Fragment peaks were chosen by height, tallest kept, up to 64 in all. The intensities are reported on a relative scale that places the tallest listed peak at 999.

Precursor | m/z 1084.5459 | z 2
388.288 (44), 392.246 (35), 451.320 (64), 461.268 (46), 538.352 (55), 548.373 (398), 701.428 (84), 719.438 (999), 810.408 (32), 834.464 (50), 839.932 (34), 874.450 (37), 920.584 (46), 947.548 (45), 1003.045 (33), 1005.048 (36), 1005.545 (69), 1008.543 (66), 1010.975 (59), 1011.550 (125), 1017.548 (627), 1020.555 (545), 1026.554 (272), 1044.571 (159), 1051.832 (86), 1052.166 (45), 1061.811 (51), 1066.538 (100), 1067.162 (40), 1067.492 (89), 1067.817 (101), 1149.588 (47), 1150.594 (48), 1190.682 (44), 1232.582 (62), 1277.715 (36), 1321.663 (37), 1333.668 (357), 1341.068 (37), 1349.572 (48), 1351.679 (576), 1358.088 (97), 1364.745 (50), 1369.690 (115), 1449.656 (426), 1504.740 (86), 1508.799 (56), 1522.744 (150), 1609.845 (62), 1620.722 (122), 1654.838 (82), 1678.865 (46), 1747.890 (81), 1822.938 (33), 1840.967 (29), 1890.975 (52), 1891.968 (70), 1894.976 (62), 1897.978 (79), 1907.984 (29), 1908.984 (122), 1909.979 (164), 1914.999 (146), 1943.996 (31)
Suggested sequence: [TMTpro]-SS[Phospho]TGSSSSRLDGNPK[TMTpro]
Chance of being right: 0.90
Alternatives: [TMTpro]-SST[Phospho]GSSSSRLDGNPK[TMTpro] (0.05)
The site of the modification is ambiguous.
PTMs: a TMTpro tag on the N-terminus, phosphorylation on S2 and a TMTpro tag on K15
Calculated mass: 2167.0767 Da
Matched intensity: 42%
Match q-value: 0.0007
Species: Plasmodium falciparum
Stretches of unproven order: G4-S5, S8-R9, G12-N13
Assignments (best match): 392.246 [b1] | 451.320 [y1] | 461.268 [b2-H3PO4] | 548.373 [y2] | 701.428 [y4-H2O] | 719.438 [y4] | 810.408 [b14-H3PO4++] | 834.464 [y5] | 839.932 [y14-H3PO4++] | 947.548 [y6] | 1190.682 [y8] | 1277.715 [y9] | 1351.679 [b11-H3PO4] | 1364.745 [y10] | 1449.656 [b11] | 1508.799 [y12] | 1522.744 [b13-H3PO4] | 1609.845 [y13] | 1620.722 [b13] | 1678.865 [y14-H3PO4]

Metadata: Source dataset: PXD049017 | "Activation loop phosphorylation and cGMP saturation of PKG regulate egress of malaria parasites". Derived from Plasmodium falciparum 3D7. Saponin-lysed schizonts, urea extraction, LysC/trypsin digestion, TMTpro 18-plex labelling, SMOAC (TiO2 and Fe-NTA) phosphopeptide enrichment, high-pH reversed-phase fractionation; nanoLC on 50 cm EASY-Spray column, Orbitrap DDA with HCD MS2 and SPS MS3. The sample: strain: 3D7; material: schizonts; treatment: compound 2 for 2 h then washout for 15 min; extract: phosphopeptides (SMOAC TiO2 and Fe-NTA), high pH reversed-phase fraction; tmt mix: PKG-GFP control, pkg T695A and pkg T695E lines (rapamycin treated), 3 biological x 2 technical replicates; fraction: 4. Digestion enzyme: trypsin. Spectra were recorded on Orbitrap Eclipse using CID fragmentation.